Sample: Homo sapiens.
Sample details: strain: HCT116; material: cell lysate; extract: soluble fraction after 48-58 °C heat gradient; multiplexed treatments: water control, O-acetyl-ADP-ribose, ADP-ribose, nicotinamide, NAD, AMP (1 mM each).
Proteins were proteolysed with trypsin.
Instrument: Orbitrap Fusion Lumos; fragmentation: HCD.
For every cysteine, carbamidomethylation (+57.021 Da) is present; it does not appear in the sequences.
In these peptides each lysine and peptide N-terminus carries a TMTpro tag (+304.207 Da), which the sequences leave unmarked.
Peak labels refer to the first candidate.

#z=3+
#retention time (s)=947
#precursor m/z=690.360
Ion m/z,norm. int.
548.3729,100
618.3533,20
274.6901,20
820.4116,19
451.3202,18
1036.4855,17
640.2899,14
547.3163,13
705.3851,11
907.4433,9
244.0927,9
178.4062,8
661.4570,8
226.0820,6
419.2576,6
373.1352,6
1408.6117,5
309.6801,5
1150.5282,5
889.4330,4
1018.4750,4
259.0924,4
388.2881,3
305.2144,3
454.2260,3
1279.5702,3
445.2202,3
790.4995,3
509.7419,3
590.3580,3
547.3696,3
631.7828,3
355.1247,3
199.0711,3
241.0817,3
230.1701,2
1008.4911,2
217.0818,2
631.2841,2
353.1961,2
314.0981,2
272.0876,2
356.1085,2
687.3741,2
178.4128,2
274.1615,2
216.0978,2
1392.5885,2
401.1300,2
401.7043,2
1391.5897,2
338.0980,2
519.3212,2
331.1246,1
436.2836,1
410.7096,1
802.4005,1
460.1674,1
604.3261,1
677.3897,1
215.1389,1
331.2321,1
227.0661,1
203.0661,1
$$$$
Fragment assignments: 451.3202 [y1 +K] | 548.3729 [y2 +P] | 274.6901 [y2(2+)] | 661.4570 [y3 +L] | 331.2321 [y3(2+)] | 790.4995 [y4 +E] | 419.2576 [b1 +N] | 547.3163 [b2 +Q] | 618.3533 [b3 +A] | 705.3851 [b4 +S] | 820.4116 [b5 +D] | 907.4433 [b6 +S] | 1036.4855 [b7 +E] | 1150.5282 [b8 +N] | 1279.5702 [b9 +E] | 1408.6117 [b10 +E] | 687.3741 [b4-H2O] | 802.4005 [b5-H2O] | 889.4330 [b6-H2O] | 1018.4750 [b7-H2O] | 1391.5897 [b10-NH3] | 519.3212 [a2] | 590.3580 [a3] | 677.3897 [a4] | 1008.4911 [a7] | 199.0711 [int SE-H2O] | 203.0661 [int SD] | 216.0978 [int EN-CO] | 217.0818 [int SE] | 226.0820 [int EN-H2O] | 241.0817 [int EE-H2O] | 244.0927 [int EN] | 259.0924 [int EE] | 331.1246 [int SEN] | 355.1247 [int ENE-H2O] | 373.1352 [int ENE] | 460.1674 [int SENE] | 305.2144 [intact tag] | 1392.5885 [b10-NH3 13C]
Peptide: NQASDSENEELPK (confidence 0.99)
Chemical formula: C74[13C]14H143N19[15N]4O33
Intensity explained: 82%
From protein: Protein IWS1 homolog (IWS1, Q96ST2)
Position in protein: 284-296
Organism: Homo sapiens
Precursor neutral mass: 2068.058 Da